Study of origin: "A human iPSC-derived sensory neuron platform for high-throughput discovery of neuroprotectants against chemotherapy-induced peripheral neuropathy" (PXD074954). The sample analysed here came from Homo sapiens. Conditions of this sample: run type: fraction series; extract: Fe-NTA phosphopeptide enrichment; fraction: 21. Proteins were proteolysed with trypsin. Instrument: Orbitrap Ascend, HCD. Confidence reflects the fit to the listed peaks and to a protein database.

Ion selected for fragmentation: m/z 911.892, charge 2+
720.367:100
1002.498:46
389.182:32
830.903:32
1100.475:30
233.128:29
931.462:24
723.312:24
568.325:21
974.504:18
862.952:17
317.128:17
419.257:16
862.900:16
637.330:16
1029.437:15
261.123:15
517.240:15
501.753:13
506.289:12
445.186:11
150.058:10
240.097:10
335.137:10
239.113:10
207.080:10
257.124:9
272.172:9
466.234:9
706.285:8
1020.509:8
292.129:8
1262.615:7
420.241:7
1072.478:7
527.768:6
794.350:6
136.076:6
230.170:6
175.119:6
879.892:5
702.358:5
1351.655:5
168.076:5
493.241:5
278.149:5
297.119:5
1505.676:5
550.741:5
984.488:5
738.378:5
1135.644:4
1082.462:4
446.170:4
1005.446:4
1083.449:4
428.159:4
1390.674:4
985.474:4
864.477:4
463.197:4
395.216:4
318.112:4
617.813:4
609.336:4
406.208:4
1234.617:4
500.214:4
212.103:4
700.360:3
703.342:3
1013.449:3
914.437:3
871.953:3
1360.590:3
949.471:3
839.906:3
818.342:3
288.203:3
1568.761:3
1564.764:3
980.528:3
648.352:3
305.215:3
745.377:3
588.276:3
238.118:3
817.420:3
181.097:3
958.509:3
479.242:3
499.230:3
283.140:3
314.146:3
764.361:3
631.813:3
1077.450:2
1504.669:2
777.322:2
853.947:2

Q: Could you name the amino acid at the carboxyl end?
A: Methionine, M.

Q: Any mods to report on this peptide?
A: Yes. Modification list: a TMTpro tag on the N-terminus and phosphorylation on T4.

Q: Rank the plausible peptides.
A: (+304.21)-NSMT(+79.97)PNAPYQQGM
Estimated confidence: very high, 99%
Next best: none close

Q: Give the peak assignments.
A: y1 (150.058), y2 (207.080), y3 (335.137), y4 (463.197), y6 (723.312), y7 (794.350), y9 (1005.446), b1 (419.257), b2 (506.289), b3 (637.330), b4 (818.342), b6 (1029.437), b7 (1100.475), b9 (1360.590), y3-H2O (317.128), y3-NH3 (318.112), y4-H2O (445.186), y4-NH3 (446.170), y6-NH3 (706.285), y7-NH3 (777.322), b4-H3PO4 (720.367), b5-H3PO4 (817.420), b6-H3PO4 (931.462), b7-H3PO4 (1002.498), b7-H2O (1082.462), b7-NH3 (1083.449), b9-H3PO4 (1262.615), b10-H3PO4 (1390.674), a3 (609.336), a7 (1072.478), precursor-H3PO4++ (862.900), int. PN (212.103), int. PY-CO (233.128), int. QQ (257.124), int. PY (261.123), int. PNA (283.140), int. YQ (292.129), int. QQG (314.146), int. PYQ (389.182), int. PYQQ (517.240), immonium Y (136.076), intact tag (305.215)

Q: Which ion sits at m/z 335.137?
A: m/z 335.137, ion y3, the last 3 residues (QGM), charge 1+.

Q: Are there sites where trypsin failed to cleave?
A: Missed sites: 0.